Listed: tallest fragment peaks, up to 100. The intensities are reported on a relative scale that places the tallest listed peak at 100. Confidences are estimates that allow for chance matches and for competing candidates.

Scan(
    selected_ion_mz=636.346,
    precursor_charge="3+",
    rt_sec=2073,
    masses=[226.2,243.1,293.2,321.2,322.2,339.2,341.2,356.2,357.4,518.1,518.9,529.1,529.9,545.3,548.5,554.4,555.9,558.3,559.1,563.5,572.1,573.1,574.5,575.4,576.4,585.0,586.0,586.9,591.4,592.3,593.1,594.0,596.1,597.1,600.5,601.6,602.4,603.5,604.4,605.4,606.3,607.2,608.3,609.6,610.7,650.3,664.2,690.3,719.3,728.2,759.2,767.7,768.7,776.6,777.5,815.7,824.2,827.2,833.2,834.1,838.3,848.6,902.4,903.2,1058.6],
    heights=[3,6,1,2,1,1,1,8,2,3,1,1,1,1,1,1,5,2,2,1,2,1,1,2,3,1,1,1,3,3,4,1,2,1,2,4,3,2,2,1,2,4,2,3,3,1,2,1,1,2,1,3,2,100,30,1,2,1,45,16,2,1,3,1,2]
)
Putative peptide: NQLPQNPHNTIYAIKR
Probability correct: 99%
Other candidates: nothing close
Chemical formula: C84H135N27O24; Monoisotopic mass: 1906.0173 Da; Matched intensity: 56%; Bond coverage: 4 of 15; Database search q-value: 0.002; Protein: Glucose-regulated protein 78 (TCDM_08367, V5BCB8); Residues: 80-95; Protein's organism: Trypanosoma cruzi; Measured neutral mass: 1906.016 Da; Residues whose order the peaks leave open: N1-Q2, Q5-N6, P7-R16
Explained peaks:
m/z 226.2: b_2-NH3
m/z 243.1: b_2
m/z 356.2: b_3
m/z 357.4: b_3 13C
m/z 518.1: y_13+++
m/z 555.9: y_14+++
m/z 607.2: y_10++
m/z 728.2: y_12++
m/z 776.6: y_13++
m/z 833.2: y_14++

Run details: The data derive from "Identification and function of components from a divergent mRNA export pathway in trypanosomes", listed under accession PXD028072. Sample from Trypanosoma cruzi Dm28c. Experimental condition: strain: Dm28c; genotype: wild type. The digest was prepared with trypsin. For these measurements the instrument was LTQ Orbitrap XL ETD. Fragment m/z values are accurate only to about 0.5.